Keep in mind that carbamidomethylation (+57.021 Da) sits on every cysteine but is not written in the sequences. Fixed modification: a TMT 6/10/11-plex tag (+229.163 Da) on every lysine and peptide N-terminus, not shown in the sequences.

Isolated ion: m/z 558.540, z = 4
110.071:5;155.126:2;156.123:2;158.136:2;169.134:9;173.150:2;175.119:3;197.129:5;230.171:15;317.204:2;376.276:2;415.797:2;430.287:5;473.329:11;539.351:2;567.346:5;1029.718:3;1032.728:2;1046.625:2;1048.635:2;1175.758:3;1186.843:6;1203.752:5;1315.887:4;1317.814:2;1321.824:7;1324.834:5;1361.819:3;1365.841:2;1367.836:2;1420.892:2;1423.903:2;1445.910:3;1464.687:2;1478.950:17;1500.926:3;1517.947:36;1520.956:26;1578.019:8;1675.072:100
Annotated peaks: 175.119 -> y1 +R | 1464.687 -> y12 | 317.204 -> b1 +S | 430.287 -> b2 +L | 567.346 -> b3 +H | 539.351 -> a3 | 110.071 -> imm. H | 230.171 -> intact tag
ID: SLHLSPQEQSASYQDRR 0.90
Modified residues: only the fixed ones
Backbone bonds with an ion: 5 of 16
Protein: Kinetochore-associated protein DSN1 homolog (DSN1, Q9H410)
Protein positions: 77-93
Order taken from the database: L4-S5, P6-R16

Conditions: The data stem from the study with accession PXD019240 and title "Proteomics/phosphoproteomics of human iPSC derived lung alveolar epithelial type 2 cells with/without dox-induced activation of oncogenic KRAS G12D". Source organism: Homo sapiens. Sample details: strain: iPSC line with NKX2-1 GFP and SFTPC tdTomato reporters; material: iPSC-derived alveolar epithelial type 2 cells; genotype: doxycycline-inducible KRAS G12D in AAVS1; extract: whole proteome; tmt mix: doxycycline vs vehicle. Digest: trypsin. Instrument for these spectra: Q Exactive HF-X. Fragment peaks have been charge-reduced to 1+ wherever their charge could be determined.